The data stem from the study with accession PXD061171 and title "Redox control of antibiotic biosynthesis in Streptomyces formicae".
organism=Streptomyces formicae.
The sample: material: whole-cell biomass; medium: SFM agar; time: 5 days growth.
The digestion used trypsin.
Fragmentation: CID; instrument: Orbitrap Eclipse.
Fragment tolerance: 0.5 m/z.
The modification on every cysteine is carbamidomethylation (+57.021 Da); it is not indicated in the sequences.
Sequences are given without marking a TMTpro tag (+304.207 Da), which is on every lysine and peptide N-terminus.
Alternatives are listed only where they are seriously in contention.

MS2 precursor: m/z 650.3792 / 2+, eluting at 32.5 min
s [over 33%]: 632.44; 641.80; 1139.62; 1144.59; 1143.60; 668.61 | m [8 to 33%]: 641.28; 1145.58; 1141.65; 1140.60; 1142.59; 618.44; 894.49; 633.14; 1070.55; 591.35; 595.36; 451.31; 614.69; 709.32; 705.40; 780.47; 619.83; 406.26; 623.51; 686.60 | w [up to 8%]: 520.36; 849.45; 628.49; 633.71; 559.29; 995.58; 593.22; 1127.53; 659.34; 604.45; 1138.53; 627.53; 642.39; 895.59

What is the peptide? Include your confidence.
{"TNANGSK": "secure"}

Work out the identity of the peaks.
b1 = 406.26, y1 = 451.31, b3 = 591.35, y3 = 595.36, precursor-H2O++ = 641.80, b4 = 705.40, y4 = 709.32, y5 = 780.47, b6 = 849.45, y6 = 894.49, y6 isotope = 895.59